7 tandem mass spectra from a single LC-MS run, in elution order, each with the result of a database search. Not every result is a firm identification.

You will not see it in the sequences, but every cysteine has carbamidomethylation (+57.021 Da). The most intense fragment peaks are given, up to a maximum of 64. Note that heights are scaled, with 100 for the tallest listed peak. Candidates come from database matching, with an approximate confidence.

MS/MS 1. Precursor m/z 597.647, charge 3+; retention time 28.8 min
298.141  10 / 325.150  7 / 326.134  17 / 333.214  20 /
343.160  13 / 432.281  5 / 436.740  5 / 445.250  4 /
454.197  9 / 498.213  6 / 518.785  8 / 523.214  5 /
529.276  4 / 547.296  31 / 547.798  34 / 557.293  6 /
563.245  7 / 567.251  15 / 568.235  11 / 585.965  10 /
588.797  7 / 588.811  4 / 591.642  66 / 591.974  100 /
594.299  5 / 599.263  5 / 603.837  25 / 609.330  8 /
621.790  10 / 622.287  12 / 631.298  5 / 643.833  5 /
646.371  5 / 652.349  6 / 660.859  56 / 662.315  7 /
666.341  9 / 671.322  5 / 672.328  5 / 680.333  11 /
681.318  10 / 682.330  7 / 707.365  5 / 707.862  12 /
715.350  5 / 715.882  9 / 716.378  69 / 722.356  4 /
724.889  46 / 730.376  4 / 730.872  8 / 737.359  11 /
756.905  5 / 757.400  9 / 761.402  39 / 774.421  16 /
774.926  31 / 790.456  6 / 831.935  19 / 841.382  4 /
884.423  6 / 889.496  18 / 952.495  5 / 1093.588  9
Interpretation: none found
Precursor neutral mass: 1789.919 Da

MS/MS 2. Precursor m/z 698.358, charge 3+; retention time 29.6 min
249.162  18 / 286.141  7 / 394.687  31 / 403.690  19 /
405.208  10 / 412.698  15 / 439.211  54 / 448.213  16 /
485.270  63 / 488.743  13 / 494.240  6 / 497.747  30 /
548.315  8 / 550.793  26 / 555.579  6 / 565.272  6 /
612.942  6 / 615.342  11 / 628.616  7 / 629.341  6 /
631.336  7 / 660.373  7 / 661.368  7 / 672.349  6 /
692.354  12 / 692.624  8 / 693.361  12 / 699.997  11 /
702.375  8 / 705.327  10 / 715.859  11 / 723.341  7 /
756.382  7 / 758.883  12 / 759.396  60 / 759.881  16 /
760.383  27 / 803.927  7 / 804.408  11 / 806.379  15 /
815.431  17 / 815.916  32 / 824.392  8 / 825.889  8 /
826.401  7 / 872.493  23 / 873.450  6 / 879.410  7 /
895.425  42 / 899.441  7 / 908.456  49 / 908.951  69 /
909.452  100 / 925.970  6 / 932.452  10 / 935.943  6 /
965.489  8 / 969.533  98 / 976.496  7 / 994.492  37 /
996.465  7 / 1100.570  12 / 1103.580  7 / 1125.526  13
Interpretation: unknown
Precursor neutral mass: 2092.052 Da

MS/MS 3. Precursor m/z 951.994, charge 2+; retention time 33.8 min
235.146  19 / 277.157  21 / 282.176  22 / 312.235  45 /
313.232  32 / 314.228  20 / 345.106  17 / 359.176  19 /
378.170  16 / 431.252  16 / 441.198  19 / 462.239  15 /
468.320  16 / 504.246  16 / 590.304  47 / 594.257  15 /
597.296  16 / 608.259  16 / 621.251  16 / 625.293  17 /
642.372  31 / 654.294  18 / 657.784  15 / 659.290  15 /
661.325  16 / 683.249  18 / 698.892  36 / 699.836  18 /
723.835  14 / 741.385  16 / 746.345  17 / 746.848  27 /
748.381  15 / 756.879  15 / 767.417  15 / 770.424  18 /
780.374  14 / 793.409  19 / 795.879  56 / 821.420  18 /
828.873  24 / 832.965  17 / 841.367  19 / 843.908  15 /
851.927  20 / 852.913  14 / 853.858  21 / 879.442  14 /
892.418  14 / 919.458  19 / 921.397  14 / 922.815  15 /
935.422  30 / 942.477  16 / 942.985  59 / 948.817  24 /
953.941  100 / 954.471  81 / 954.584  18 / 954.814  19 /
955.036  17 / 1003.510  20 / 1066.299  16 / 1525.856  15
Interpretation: none found
Precursor neutral mass: 1901.973 Da

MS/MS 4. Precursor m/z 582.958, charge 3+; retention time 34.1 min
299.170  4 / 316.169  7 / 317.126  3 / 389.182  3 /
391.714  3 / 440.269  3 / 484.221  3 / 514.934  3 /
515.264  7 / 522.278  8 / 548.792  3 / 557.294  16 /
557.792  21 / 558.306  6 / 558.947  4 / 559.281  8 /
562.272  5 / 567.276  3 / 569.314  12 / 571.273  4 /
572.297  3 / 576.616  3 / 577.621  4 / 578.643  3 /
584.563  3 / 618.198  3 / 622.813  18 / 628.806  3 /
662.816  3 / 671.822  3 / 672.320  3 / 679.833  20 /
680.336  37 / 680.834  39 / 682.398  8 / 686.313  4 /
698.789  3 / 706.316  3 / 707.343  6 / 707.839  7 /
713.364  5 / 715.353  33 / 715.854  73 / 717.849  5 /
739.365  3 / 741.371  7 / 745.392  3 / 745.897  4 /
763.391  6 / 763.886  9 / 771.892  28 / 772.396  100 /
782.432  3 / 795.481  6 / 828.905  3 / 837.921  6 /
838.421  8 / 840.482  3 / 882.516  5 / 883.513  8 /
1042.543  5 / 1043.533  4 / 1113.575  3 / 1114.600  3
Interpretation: no reliable match
Precursor neutral mass: 1745.852 Da
A peptide near this m/z would explain some peaks: AMLANMACSLIEHKR, charge 3, m/z 582.29; its peaks: b3 316.169, y4 569.314, y5 682.398, y6 795.481, y7 882.516, y8 1042.543

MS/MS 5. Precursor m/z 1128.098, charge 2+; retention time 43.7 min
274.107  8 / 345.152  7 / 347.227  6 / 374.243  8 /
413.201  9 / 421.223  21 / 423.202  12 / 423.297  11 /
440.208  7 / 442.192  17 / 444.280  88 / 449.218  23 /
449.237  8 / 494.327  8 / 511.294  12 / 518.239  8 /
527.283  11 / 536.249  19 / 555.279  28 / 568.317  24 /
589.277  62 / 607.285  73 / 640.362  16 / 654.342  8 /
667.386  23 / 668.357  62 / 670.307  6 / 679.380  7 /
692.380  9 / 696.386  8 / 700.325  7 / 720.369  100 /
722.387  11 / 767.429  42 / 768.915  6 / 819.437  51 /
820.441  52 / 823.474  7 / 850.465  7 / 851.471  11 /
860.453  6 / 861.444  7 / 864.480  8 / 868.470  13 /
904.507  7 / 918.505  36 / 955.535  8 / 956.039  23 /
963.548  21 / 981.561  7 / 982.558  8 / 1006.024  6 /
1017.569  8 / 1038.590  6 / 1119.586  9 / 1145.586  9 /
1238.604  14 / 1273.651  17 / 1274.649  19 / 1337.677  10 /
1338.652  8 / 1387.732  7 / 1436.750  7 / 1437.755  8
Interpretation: no confident match
Precursor neutral mass: 2254.181 Da
A peptide near this m/z would explain some peaks: ASDAPIIVTIGAGDLGEMVPSIK, charge 2, m/z 1127.60; its peaks: y3 347.227, b5 442.192, y4 444.280, b6 555.279, b7 668.357, b8 767.429, y8 860.453, b10 981.561, b11 1038.590, y11 1145.586, y13 1273.651

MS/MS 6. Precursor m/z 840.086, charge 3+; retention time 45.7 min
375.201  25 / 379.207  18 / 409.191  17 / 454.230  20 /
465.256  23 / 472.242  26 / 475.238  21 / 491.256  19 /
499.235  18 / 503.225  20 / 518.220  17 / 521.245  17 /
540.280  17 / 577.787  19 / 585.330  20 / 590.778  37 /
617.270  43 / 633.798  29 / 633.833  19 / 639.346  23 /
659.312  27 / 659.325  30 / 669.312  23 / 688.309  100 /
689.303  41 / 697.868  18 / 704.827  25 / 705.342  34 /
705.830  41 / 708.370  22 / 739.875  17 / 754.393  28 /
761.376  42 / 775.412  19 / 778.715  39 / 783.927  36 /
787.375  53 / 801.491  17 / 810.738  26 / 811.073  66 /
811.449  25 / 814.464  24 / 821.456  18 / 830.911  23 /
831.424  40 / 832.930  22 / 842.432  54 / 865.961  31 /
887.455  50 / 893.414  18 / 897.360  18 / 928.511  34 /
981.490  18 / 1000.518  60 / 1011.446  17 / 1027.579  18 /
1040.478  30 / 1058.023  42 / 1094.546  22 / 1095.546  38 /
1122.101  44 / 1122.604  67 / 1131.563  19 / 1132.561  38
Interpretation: unidentified
Precursor neutral mass: 2517.236 Da

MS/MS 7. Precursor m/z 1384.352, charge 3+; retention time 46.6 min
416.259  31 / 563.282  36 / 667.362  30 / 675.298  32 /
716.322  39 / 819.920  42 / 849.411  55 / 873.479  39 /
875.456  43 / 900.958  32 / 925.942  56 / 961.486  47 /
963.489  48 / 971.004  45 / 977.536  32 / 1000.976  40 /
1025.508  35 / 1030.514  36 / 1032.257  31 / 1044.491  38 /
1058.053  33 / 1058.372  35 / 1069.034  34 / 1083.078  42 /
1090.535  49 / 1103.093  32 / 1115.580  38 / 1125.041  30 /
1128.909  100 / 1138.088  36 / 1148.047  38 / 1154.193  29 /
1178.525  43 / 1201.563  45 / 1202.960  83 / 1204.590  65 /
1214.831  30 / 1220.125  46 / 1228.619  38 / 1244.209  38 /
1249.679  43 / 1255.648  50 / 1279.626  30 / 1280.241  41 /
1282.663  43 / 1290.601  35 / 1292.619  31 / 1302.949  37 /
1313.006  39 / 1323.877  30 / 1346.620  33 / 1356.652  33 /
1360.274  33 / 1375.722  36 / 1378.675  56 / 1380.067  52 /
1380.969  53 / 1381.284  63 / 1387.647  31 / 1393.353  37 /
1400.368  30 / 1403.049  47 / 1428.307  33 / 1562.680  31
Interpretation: unassigned
Precursor neutral mass: 4150.034 Da

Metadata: organism=Flavobacterium sp. F52. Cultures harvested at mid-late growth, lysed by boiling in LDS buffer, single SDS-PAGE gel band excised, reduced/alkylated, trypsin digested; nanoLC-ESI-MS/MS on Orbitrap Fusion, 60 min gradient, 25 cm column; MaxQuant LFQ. Conditions of this sample: material: whole cells; medium: minimal A medium with glucose. The peptides result from digestion with trypsin. These spectra were measured on Orbitrap Fusion.